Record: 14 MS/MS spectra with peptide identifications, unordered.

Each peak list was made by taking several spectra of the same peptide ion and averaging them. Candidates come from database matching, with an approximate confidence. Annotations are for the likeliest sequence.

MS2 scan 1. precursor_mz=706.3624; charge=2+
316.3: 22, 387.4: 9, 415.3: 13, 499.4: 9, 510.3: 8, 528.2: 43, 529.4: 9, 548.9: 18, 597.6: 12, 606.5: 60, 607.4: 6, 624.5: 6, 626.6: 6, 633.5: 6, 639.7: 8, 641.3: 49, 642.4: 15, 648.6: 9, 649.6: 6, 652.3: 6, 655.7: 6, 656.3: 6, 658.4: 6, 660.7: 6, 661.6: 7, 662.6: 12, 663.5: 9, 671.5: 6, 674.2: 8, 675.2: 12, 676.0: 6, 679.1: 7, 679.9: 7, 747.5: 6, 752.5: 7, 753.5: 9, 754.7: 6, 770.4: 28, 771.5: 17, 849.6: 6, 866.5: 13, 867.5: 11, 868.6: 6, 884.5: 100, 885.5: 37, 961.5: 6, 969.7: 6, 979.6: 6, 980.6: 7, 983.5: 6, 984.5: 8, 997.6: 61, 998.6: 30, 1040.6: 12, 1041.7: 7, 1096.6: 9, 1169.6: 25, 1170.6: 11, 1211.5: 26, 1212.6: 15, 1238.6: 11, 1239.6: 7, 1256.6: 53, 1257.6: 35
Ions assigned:
641.3 y5
770.4 y6
997.6 y8
499.4 y8^2
1096.6 y9
548.9 y9^2
1211.5 y10
606.5 y10^2
316.3 b3
415.3 b4
1040.6 b9
1169.6 b10
1256.6 b11
752.5 y6-H2O
979.6 y8-H2O
980.6 y8-NH3
1238.6 b11-H2O
510.3 b5-H2O or y4-H2O
528.2 y4 or b5
753.5 b7-H2O or y6-NH3
866.5 b8-H2O or y7-H2O
884.5 y7 or b8
998.6 y8 isotope
1041.7 b9 isotope
1170.6 b10 isotope
1212.6 y10 isotope
1257.6 b11 isotope
Match: TVDVINEIRESH
Posterior probability: 99%
Mods: none | Calculated monoisotopic mass: 1410.7103 Da | Organism: Schizosaccharomyces pombe | Stretches of unproven order: T1-V2, I5-N6, I8-R9

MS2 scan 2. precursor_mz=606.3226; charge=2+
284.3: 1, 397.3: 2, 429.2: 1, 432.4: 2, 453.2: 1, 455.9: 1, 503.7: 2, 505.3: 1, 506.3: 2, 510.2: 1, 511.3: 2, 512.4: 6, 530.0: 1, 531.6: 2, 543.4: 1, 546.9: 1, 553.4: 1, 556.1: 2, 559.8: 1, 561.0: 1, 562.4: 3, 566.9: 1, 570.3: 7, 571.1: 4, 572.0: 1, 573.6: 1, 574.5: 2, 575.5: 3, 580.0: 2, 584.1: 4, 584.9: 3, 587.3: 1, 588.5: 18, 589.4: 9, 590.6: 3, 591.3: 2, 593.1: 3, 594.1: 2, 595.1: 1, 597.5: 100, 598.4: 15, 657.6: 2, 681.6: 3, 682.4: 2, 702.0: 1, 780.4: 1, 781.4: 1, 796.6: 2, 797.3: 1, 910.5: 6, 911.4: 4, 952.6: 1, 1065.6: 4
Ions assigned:
397.3 y3
681.6 y6
796.6 y7
910.5 y8
512.4 y9^2
588.5 b6
1065.6 b10
570.3 b6-H2O
597.5 parent-H2O^2
589.4 b6 isotope
911.4 y8 isotope
Match: TSLNDGNIHLK
Posterior probability: 99%
Mods: none | Calculated monoisotopic mass: 1210.6306 Da | Organism: Schizosaccharomyces pombe | Stretches of unproven order: T1-S2, N7-I8, H9-L10

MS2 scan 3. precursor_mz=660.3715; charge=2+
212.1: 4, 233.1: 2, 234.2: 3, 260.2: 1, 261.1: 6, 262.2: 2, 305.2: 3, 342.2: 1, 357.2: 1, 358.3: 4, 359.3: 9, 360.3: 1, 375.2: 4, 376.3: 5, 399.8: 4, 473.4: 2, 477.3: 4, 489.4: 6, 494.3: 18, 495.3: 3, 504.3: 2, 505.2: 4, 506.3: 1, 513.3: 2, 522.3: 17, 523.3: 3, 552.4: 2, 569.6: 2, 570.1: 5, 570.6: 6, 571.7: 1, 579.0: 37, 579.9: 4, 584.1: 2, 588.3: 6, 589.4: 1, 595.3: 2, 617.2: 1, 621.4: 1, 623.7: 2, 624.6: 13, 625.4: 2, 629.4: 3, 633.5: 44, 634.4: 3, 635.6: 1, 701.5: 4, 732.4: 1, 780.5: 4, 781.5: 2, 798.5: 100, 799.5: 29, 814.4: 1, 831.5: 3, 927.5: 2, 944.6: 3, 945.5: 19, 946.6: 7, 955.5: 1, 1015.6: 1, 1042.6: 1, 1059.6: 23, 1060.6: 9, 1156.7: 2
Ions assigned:
305.2 y3
376.3 y4
489.4 y5
588.3 y6
701.5 y7
798.5 y8
399.8 y8^2
945.5 y9
1059.6 y10
579.0 y11^2
261.1 b2
375.2 b3
522.3 b4
732.4 b6
831.5 b7
944.6 b8
1015.6 b9
359.3 y4-NH3
780.5 y8-H2O
505.2 b4-NH3
233.1 a2
494.3 a4
360.3 y4-NH3 isotope
506.3 b4-NH3 isotope
523.3 b4 isotope
589.4 y6 isotope
799.5 y8 isotope
946.6 y9 isotope
1060.6 y10 isotope
Match: YPNFPIVLATGK
Posterior probability: 99%
Mods: none | Calculated monoisotopic mass: 1318.7285 Da | Organism: Schizosaccharomyces pombe | Stretches of unproven order: T10-K12

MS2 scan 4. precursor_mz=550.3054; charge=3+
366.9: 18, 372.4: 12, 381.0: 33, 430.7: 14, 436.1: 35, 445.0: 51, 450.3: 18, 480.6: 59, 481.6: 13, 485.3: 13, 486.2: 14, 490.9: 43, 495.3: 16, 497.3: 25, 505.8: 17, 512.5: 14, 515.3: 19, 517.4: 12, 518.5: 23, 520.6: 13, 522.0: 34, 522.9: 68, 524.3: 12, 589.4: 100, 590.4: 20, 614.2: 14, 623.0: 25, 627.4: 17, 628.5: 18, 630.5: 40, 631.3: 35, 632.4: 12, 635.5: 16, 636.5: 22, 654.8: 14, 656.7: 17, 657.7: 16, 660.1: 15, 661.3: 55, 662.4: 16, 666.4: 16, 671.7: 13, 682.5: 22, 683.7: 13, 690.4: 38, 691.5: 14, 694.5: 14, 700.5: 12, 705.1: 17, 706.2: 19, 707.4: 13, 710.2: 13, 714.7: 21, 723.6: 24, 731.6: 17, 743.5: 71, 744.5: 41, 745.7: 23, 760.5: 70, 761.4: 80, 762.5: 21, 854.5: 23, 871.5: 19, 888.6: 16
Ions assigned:
589.4 y6
690.4 y7
761.4 y8
661.3 b5
760.5 b6
888.6 b7
445.0 b7^2
480.6 b8^2
723.6 b13^2
381.0 b6^2 or y8^2
515.3 b4-NH3 or y5-NH3
590.4 y6 isotope
662.4 b5 isotope
691.5 y7 isotope
762.5 y8 isotope
Match: VRIYEVQATGQSIGK
Posterior probability: 99%
Mods: none | Calculated monoisotopic mass: 1647.8944 Da | Organism: Schizosaccharomyces pombe | Stretches of unproven order: V1-E5, G10-I13, G14-K15

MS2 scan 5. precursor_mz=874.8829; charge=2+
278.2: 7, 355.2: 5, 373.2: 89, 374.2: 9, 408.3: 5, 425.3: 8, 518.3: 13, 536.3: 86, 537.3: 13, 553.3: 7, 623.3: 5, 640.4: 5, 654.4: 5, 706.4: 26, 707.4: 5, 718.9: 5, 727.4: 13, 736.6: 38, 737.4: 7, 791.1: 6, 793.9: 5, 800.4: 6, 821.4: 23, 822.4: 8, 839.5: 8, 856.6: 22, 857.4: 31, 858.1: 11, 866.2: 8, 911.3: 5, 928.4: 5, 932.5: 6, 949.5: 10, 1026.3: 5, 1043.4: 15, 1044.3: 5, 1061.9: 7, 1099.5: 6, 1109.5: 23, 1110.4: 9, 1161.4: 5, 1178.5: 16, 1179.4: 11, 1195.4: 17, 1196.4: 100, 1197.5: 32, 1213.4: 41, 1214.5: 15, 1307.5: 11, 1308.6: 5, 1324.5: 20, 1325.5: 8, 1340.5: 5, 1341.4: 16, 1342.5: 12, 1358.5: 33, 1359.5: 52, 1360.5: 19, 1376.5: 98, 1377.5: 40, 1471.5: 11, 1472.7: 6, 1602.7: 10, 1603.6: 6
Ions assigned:
373.2 y3
536.3 y4
706.4 y6
821.4 y7
949.5 y8
1109.5 y9
1196.4 y10
1324.5 y11
1471.5 y12
736.6 y12^2
278.2 b2
425.3 b3
553.3 b4
640.4 b5
800.4 b6
928.4 b7
1043.4 b8
1213.4 b10
1376.5 b11
1602.7 b13
355.2 y3-H2O
518.3 y4-H2O
932.5 y8-NH3
1178.5 y10-H2O
1307.5 y11-NH3
727.4 y12-H2O^2
623.3 b5-NH3
911.3 b7-NH3
1026.3 b8-NH3
1195.4 b10-H2O
1358.5 b11-H2O
1359.5 b11-NH3
866.2 parent-H2O^2
374.2 y3 isotope
537.3 y4 isotope
707.4 y6 isotope
822.4 y7 isotope
1044.3 b8 isotope
1110.4 y9 isotope
1179.4 y10-H2O isotope
1197.5 y10 isotope
1214.5 b10 isotope
1308.6 y11-NH3 isotope
1325.5 y11 isotope
1360.5 b11-NH3 isotope
1377.5 b11 isotope
1472.7 y12 isotope
1603.6 b13 isotope
Match: YNFQSC(cam)QDGIYPEK
Posterior probability: 99%
Mods: carbamidomethylation on C6 | Calculated monoisotopic mass: 1747.7512 Da | Organism: Schizosaccharomyces pombe | Stretches of unproven order: Y1-N2, G9-I10, P12-E13

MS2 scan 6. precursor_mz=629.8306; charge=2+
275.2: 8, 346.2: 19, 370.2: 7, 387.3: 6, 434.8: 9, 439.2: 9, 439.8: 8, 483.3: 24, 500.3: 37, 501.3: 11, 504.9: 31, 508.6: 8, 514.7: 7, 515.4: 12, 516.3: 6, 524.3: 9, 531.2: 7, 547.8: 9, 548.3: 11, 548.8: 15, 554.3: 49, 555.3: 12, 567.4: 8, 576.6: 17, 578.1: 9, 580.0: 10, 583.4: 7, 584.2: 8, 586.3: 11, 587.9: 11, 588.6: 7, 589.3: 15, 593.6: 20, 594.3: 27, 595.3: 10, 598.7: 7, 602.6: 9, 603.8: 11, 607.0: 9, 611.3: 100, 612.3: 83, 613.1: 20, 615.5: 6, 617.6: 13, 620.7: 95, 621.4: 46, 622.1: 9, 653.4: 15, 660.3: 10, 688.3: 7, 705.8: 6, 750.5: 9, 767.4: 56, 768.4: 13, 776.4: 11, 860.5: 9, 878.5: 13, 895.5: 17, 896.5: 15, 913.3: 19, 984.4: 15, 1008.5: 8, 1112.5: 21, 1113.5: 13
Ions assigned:
275.2 y2
483.3 y4
554.3 y5
653.4 y6
767.4 y7
895.5 y8
1008.5 y9
504.9 y9^2
776.4 b7
913.3 b8
984.4 b9
1112.5 b10
589.3 b5-NH3
688.3 b6-NH3
346.2 y3 or b3-H2O
620.7 parent-H2O^2
555.3 y5 isotope
768.4 y7 isotope
1113.5 b10 isotope
Match: YSIQNVAHAQK
Posterior probability: 99%
Mods: none | Calculated monoisotopic mass: 1257.6466 Da | Organism: Schizosaccharomyces pombe | Stretches of unproven order: Y1-S2

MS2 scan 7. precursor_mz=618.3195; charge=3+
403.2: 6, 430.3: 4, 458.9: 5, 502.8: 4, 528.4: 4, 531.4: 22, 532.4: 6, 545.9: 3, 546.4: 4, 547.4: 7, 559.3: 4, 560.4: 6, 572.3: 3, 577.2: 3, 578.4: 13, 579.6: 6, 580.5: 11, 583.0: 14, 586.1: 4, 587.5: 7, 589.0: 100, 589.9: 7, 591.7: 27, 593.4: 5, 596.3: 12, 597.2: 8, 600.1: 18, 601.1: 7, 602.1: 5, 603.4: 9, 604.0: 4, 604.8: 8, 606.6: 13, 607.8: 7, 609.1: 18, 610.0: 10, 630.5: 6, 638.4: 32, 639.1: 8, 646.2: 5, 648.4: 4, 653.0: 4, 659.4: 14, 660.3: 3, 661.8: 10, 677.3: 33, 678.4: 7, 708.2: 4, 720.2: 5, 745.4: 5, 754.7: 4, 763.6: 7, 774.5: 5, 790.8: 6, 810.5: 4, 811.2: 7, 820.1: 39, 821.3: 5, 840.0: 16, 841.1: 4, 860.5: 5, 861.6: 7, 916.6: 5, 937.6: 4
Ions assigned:
403.2 y3
531.4 y4
630.5 y5
745.4 y6
916.6 y8
589.0 y10^2
638.4 y11^2
820.1 y14^2
578.4 b5
677.3 b6
774.5 b7
937.6 b8
661.8 b12^2
840.0 b15^2
659.4 b6-H2O
603.4 b11-H2O^2
532.4 y4 isotope
579.6 b5 isotope
660.3 b6-H2O isotope
678.4 b6 isotope
Match: TLLSYVPYGNDVQEVR
Posterior probability: 99%
Mods: none | Calculated monoisotopic mass: 1851.9367 Da | Organism: Schizosaccharomyces pombe | Stretches of unproven order: T1-L2, L3-Y5, G9-N10, E14-V15

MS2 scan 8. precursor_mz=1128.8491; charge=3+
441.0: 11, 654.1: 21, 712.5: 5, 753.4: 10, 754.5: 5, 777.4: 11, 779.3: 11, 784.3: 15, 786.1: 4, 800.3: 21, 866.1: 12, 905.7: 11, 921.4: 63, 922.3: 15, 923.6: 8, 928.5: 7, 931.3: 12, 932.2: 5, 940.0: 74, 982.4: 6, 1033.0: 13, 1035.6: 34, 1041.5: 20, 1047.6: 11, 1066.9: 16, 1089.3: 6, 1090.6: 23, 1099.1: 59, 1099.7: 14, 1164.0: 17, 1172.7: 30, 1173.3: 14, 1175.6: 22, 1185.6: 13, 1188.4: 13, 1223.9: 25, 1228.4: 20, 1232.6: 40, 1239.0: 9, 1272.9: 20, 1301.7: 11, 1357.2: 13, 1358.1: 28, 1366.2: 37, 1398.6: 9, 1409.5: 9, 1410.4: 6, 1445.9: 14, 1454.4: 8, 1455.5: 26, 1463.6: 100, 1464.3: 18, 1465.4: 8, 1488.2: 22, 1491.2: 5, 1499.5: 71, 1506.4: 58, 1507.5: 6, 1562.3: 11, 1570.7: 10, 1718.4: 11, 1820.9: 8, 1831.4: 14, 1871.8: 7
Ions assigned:
654.1 y5
753.4 y6
921.4 y8
1035.6 y9
1409.5 y12
777.4 y14^2
940.0 y17^2
1099.1 y21^2
1172.7 y22^2
1272.9 y24^2
1358.1 y26^2
1463.6 y28^2
1499.5 y29^2
784.3 b9
928.5 b11
1041.5 b12
1188.4 b13
1506.4 b17
1175.6 b25^2
1232.6 b26^2
1366.2 b29^2
1033.0 y19-H2O^2
1357.2 b29-H2O^2
754.5 y6 isotope
922.3 y8 isotope
1410.4 y12 isotope
1507.5 b17 isotope
Match: TSAGAAPDLGSIFGGGM(ox)PDLGSLM(ox)NNPAVM(ox)NM(ox)AR
Posterior probability: 90%
Mods: oxidation on M17, oxidation on M24, oxidation on M30 and oxidation on M32 | Calculated monoisotopic mass: 3383.5254 Da | Organism: Schizosaccharomyces pombe | Stretches of unproven order: T1-A5, P7-D8, G14-M17, P18-L20, G21-S22, L23-N25, P27-A28, M30-R34

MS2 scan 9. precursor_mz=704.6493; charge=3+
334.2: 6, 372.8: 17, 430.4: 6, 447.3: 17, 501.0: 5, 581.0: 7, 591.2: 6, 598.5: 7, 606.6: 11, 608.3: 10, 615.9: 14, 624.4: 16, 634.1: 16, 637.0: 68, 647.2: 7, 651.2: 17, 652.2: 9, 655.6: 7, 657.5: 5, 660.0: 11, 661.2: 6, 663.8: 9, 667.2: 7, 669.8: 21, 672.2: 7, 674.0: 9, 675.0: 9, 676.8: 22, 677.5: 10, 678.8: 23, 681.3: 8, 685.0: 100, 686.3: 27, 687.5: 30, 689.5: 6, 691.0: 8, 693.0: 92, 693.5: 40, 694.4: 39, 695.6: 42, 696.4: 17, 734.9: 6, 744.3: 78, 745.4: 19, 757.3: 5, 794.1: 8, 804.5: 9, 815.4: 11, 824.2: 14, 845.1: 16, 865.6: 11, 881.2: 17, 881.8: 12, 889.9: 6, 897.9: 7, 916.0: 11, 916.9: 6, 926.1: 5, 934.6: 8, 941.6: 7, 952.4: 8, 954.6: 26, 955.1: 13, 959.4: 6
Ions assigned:
447.3 y4
647.2 y6
744.3 y7
372.8 y7^2
959.4 y9
581.0 y11^2
624.4 y12^2
660.0 y13^2
889.9 y17^2
334.2 b3
608.3 b5
794.1 b7
952.4 b9
634.1 b12^2
685.0 b13^2
591.2 b5-NH3
745.4 y7 isotope
Match: SVM(ox)NC(cam)VSASSNNTPSIQDGK
Posterior probability: 99%
Mods: oxidation on M3 and carbamidomethylation on C5 | Calculated monoisotopic mass: 2110.9259 Da | Organism: Schizosaccharomyces pombe | Stretches of unproven order: S1-M3, N4-C5, V6-S7, S10-N11, S15-I16, Q17-K20

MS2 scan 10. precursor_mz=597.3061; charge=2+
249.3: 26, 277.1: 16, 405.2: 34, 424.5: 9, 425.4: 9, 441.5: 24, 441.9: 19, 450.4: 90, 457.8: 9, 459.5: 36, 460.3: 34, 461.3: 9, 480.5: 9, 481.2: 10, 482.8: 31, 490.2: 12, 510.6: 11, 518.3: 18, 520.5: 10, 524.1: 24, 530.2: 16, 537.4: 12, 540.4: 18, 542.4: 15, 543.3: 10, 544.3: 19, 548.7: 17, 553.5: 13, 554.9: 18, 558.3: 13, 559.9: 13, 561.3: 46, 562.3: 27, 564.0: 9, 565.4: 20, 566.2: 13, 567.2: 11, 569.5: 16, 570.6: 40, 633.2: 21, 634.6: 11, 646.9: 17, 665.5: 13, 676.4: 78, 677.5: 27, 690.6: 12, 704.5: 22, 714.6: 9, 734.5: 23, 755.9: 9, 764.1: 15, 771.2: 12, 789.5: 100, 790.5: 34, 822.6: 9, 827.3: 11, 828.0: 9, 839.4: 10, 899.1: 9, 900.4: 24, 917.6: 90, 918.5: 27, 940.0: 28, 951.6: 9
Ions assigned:
561.3 y5
676.4 y6
789.5 y7
917.6 y8
459.5 y8^2
277.1 b2
405.2 b3
518.3 b4
734.5 b6
249.3 a2
677.5 y6 isotope
790.5 y7 isotope
918.5 y8 isotope
Match: YLQIDTPESK
Posterior probability: 99%
Mods: none | Calculated monoisotopic mass: 1192.5976 Da | Organism: Schizosaccharomyces pombe | Stretches of unproven order: Y1-L2, P7-K10

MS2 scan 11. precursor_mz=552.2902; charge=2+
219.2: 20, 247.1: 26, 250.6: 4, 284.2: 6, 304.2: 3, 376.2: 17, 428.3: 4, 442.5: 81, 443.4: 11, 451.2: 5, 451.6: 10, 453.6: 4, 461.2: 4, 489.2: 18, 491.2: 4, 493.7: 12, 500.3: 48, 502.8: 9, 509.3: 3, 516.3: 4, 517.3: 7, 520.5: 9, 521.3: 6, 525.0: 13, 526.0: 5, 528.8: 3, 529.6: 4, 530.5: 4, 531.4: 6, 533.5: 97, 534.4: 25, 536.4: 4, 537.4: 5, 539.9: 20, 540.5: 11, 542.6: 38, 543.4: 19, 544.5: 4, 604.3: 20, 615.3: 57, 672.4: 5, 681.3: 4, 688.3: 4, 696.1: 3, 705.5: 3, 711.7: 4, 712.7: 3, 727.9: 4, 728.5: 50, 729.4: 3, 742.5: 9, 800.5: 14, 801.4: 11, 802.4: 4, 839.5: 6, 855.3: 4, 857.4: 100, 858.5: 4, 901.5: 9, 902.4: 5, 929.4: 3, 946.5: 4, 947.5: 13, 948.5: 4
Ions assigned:
304.2 y2
500.3 y4
250.6 y4^2
615.3 y5
728.5 y6
857.4 y7
502.8 y8^2
247.1 b2
376.2 b3
489.2 b4
604.3 b5
800.5 b7
929.4 b8
839.5 y7-H2O
219.2 a2
901.5 a8
729.4 y6 isotope
858.5 y7 isotope
Match: VFELDPVER
Posterior probability: 99%
Mods: none | Calculated monoisotopic mass: 1102.5659 Da | Organism: Schizosaccharomyces pombe | Stretches of unproven order: P6-V7

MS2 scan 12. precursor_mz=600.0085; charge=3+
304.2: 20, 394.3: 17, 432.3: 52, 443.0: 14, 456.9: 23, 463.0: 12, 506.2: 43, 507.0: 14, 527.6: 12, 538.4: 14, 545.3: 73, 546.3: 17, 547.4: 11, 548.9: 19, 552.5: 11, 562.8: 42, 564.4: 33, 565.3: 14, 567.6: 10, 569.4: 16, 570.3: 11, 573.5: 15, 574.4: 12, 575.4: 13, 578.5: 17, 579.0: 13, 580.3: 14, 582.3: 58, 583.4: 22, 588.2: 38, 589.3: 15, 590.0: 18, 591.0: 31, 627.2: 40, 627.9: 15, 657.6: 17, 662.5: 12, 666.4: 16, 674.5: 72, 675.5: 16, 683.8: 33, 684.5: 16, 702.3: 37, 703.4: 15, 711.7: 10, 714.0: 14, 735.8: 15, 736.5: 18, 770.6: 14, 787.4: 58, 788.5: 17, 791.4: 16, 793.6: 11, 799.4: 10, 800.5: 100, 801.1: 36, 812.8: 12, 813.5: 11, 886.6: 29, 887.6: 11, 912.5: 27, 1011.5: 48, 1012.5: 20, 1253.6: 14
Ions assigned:
304.2 y2
432.3 y3
545.3 y4
674.5 y5
787.4 y6
394.3 y6^2
886.6 y7
548.9 y9^2
662.5 y11^2
735.8 y12^2
800.5 y13^2
588.2 b5
702.3 b6
799.4 b7
912.5 b8
456.9 b8^2
1011.5 b9
506.2 b9^2
562.8 b10^2
1253.6 b11
627.2 b11^2
683.8 b12^2
812.8 b14^2
546.3 y4 isotope
589.3 b5 isotope
675.5 y5 isotope
703.4 b6 isotope
788.5 y6 isotope
887.6 y7 isotope
1012.5 b9 isotope
Match: VVEFLNPLVLELQER
Posterior probability: 99%
Mods: none | Calculated monoisotopic mass: 1797.0036 Da | Organism: Schizosaccharomyces pombe | Stretches of unproven order: none

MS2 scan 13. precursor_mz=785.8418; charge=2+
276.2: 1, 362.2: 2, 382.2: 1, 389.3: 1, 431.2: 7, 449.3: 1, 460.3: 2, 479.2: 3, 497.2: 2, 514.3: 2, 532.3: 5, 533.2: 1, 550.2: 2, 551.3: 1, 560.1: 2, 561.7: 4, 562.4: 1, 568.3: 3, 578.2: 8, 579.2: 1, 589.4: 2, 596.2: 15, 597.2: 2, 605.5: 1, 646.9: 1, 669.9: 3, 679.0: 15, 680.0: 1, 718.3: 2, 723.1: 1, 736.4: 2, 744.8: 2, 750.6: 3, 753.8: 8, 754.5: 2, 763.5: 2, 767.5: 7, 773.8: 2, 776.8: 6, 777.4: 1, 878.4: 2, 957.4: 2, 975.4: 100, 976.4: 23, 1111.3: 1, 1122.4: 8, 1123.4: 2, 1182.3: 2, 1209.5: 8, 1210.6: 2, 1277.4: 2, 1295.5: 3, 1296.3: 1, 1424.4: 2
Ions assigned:
460.3 y4
589.4 y5
975.4 y8
1122.4 y9
561.7 y9^2
1209.5 y10
679.0 y11^2
596.2 b5
1295.5 b11
1424.4 b12
479.2 y8-H2O^2
669.9 y11-H2O^2
431.2 b4-H2O
578.2 b5-H2O
568.3 a5
776.8 parent-H2O^2
579.2 b5-H2O isotope
597.2 b5 isotope
976.4 y8 isotope
1123.4 y9 isotope
1210.6 y10 isotope
1296.3 b11 isotope
Match: VDFSM(ox)PC(cam)EEAIEK
Posterior probability: 99%
Mods: oxidation on M5 and carbamidomethylation on C7 | Calculated monoisotopic mass: 1569.6691 Da | Organism: Schizosaccharomyces pombe | Stretches of unproven order: V1-D2, P6-E8, A10-I11

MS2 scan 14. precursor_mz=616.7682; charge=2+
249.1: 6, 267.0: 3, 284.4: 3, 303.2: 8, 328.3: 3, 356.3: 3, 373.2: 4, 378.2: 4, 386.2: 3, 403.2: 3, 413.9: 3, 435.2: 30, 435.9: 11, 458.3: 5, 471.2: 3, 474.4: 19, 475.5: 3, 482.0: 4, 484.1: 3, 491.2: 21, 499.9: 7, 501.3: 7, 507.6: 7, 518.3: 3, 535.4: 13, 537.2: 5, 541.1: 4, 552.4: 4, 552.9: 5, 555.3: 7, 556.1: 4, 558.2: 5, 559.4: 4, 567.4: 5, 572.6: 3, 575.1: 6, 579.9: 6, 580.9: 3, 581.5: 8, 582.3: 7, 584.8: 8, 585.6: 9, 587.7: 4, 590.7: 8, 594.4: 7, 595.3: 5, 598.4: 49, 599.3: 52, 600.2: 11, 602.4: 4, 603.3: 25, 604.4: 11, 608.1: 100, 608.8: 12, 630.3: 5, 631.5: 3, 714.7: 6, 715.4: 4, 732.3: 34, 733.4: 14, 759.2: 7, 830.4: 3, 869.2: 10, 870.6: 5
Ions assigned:
403.2 y3
474.4 y4
603.3 y5
732.3 y6
869.2 y7
435.2 y7^2
535.4 y9^2
501.3 b4
630.3 b5
759.2 b6
830.4 b7
386.2 y3-NH3
608.1 parent-H2O^2
475.5 y4 isotope
604.4 y5 isotope
733.4 y6 isotope
Match: YAEHEEANNR
Posterior probability: 99%
Mods: none | Calculated monoisotopic mass: 1231.5218 Da | Organism: Schizosaccharomyces pombe | Stretches of unproven order: A2-E3, N8-R10

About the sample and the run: The sample analysed here came from Schizosaccharomyces pombe. Ion dissociation was performed by CID. Fragments were measured at unit resolution, so match them within 0.5 m/z.